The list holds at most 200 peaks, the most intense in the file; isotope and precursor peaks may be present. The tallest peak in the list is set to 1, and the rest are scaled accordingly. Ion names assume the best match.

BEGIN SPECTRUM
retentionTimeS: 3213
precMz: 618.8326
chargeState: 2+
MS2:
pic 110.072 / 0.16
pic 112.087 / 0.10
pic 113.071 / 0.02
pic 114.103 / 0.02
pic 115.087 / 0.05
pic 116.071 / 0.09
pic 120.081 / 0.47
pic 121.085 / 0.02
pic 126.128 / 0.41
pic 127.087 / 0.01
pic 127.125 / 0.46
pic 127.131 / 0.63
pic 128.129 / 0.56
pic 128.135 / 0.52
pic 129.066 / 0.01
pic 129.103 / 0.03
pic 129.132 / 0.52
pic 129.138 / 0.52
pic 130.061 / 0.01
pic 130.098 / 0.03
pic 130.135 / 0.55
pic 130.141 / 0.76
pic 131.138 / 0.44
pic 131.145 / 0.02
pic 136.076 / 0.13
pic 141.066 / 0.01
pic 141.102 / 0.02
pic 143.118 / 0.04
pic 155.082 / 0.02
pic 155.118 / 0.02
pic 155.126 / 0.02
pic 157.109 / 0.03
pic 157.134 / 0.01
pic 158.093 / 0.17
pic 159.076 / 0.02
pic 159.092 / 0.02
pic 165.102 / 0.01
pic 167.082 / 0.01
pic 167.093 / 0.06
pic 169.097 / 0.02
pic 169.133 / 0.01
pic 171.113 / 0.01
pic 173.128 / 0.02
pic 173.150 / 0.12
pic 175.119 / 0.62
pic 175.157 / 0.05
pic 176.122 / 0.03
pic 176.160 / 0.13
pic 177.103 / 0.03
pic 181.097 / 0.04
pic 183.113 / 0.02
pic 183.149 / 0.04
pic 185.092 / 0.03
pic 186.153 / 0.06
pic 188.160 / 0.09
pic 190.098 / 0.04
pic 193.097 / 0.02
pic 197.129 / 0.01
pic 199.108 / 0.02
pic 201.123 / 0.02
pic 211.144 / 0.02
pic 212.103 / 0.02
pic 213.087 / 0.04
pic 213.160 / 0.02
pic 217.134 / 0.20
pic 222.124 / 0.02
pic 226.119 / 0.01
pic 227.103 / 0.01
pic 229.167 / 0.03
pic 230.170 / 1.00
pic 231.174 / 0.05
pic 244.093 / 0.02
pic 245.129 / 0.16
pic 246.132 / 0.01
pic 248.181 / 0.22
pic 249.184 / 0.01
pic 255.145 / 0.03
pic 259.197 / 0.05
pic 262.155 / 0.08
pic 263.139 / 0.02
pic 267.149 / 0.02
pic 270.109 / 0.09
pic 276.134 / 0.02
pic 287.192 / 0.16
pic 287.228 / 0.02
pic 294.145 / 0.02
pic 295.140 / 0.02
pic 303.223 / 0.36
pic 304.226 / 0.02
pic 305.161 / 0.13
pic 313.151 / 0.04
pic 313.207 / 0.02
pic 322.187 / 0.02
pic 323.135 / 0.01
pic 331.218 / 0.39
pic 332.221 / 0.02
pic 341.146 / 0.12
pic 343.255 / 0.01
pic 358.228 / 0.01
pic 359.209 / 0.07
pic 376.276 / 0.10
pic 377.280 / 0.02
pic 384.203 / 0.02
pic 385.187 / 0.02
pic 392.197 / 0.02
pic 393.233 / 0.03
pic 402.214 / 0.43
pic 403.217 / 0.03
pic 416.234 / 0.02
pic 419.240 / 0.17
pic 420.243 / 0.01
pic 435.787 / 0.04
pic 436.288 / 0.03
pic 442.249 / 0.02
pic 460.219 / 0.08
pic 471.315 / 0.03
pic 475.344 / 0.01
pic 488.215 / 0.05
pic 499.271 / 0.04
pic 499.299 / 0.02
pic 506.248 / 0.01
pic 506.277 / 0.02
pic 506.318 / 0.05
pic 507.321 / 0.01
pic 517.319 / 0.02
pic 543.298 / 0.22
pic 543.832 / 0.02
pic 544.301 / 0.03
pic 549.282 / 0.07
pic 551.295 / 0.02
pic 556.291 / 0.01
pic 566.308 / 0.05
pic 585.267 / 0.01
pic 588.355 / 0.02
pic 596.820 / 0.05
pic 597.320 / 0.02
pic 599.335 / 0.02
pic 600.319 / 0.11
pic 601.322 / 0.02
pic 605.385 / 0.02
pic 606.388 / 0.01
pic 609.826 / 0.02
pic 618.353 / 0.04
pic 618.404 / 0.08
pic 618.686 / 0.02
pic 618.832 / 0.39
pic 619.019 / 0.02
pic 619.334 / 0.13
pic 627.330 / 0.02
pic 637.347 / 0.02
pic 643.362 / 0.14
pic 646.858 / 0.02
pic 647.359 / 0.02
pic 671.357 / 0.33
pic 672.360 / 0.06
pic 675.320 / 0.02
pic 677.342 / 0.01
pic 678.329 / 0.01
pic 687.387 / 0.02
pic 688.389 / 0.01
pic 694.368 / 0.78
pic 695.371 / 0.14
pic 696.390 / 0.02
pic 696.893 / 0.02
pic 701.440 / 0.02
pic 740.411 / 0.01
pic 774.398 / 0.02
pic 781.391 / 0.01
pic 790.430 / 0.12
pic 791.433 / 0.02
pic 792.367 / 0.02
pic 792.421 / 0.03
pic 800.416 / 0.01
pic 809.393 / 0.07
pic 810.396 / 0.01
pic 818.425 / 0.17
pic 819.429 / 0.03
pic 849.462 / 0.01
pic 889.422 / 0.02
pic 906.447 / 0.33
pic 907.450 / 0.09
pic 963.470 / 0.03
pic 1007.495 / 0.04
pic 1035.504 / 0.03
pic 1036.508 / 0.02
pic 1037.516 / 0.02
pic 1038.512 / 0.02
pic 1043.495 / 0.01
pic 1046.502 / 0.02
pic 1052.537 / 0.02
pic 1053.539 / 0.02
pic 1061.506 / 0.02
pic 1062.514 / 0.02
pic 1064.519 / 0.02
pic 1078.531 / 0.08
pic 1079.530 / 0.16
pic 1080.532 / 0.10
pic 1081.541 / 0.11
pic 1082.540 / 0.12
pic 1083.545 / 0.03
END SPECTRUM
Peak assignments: 175.119 is y1; 322.187 is y2; 419.240 is y3; 566.308 is y4; 637.347 is y5; 694.368 is y6; 809.393 is y7; 906.447 is y8; 331.218 is b1; 543.298 is b3; 600.319 is b4; 671.357 is b5; 818.425 is b6; 157.109 is y1-H2O; 158.093 is y1-NH3; 305.161 is y2-NH3; 402.214 is y3-NH3; 549.282 is y4-NH3; 677.342 is y6-NH3; 792.367 is y7-NH3; 889.422 is y8-NH3; 800.416 is b6-H2O; 303.223 is a1; 643.362 is a5; 790.430 is a6; 609.826 is prec-H2O^2; 618.832 is prec^2; 129.066 is int. GA; 185.092 is int. PD-CO; 213.087 is int. PD; 217.134 is int. FP-CO; 244.093 is int. DGA; 245.129 is int. FP; 270.109 is int. PDG; 276.134 is int. GAF; 341.146 is int. PDGA; 392.197 is int. FPF; 488.215 is int. PDGAF; 585.267 is int. PDGAFP; 112.087 is R-NH3 immonium; 120.081 is F immonium; 230.170 is tag ion; 126.128 is reporter ion; 127.125 is reporter ion; 127.131 is reporter ion; 128.129 is reporter ion; 128.135 is reporter ion; 129.132 is reporter ion; 129.138 is reporter ion; 130.135 is reporter ion; 130.141 is reporter ion; 131.138 is reporter ion; 131.145 is reporter ion; 121.085 is F immonium+i; 176.122 is y1+i; 231.174 is tag ion+i; 246.132 is int. FP+i; 304.226 is a1+i; 332.221 is b1+i; 403.217 is y3-NH3+i; 420.243 is y3+i; 544.301 is b3+i; 601.322 is b4+i; 619.334 is prec^2+i; 672.360 is b5+i; 695.371 is y6+i; 791.433 is a6+i; 810.396 is y7+i; 819.429 is b6+i; 907.450 is y8+i
Putative peptide: [TMT6plex]-TPDGAFPFR
Estimated probability: 99%
Intensity explained: 75%
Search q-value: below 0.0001
Measured neutral mass: 1235.651 Da
Order not fixed by the main ion series: none

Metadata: The sample derives from Synechococcus elongatus PCC 7942 = FACHB-805. Experimental condition: strain: PCC 7942. Peptides were generated by digestion with trypsin. Instrument: Q Exactive HF.